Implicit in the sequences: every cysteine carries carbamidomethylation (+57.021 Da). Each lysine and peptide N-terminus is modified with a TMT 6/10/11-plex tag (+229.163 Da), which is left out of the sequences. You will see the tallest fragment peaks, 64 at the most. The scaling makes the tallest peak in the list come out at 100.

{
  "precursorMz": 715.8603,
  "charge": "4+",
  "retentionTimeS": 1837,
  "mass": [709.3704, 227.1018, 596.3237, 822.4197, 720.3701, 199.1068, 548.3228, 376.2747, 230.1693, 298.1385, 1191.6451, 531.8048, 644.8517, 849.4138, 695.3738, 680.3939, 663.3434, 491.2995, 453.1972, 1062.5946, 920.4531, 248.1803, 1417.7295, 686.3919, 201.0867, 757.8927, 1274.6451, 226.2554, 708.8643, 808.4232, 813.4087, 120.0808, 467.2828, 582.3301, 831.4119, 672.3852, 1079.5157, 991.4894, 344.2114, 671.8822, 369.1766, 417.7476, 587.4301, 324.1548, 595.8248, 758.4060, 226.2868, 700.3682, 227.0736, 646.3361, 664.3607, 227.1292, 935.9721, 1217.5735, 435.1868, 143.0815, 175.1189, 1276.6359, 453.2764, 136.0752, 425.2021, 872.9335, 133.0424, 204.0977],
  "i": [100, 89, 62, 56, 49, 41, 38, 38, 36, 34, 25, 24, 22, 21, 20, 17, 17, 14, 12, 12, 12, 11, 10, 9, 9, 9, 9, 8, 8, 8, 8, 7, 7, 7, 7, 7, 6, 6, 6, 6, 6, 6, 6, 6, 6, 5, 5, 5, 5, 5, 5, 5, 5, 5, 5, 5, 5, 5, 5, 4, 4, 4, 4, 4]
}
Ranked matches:
1) KSCVEEPEPEPEAAEGDGDK	99%
Molecular formula: C112[13C]12H197N26[15N]3O45S
Monoisotopic mass: 2859.4053 Da
Precursor error: +2.4 ppm
Explained intensity: 79%
Backbone bonds with an ion: 17 of 19
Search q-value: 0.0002
From protein: Hepatoma-derived growth factor (HDGF, P51858)
Position in protein: 106-125
Organism: Homo sapiens
Neutral mass: 2859.412 Da
Order not shown by the fragments: S2-C3, P11-E12
Peaks accounted for:
- 133.0424: imm(C(cam))
- 143.0815: internal AA
- 199.1068: internal EP-28
- 201.0867: internal EA
- 227.1018: internal EP
- 230.1693: intact tag
- 298.1385: internal PEA
- 324.1548: internal PEP
- 369.1766: internal PEAA
- 376.2747: y1
- 417.7476: b3^2+
- 453.1972: internal EPEP
- 467.2828: b4^2+
- 491.2995: y2
- 531.8048: b5^2+
- 548.3228: y3
- 587.4301: b1
- 596.3237: b6^2+
- 644.8517: b7^2+
- 663.3434: y4
- 700.3682: b8-18^2+
- 709.3704: b8^2+
- 720.3701: y5
- 757.8927: b9^2+
- 813.4087: b10-18^2+
- 822.4197: b10^2+
- 831.4119: y6-18
- 849.4138: y6
- 920.4531: y7
- 991.4894: y8
- 1062.5946: b5
- 1191.6451: b6
- 1217.5735: y10
- 1417.7295: b8

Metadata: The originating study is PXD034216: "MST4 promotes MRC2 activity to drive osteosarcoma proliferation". The sample comes from Homo sapiens. Sample conditions: strain: SaOS-2; material: osteosarcoma cells; tmt mix: MST4 overexpression and empty vector control, three replicates each. enzyme=trypsin. Fragmentation: HCD; instrument: Orbitrap Fusion.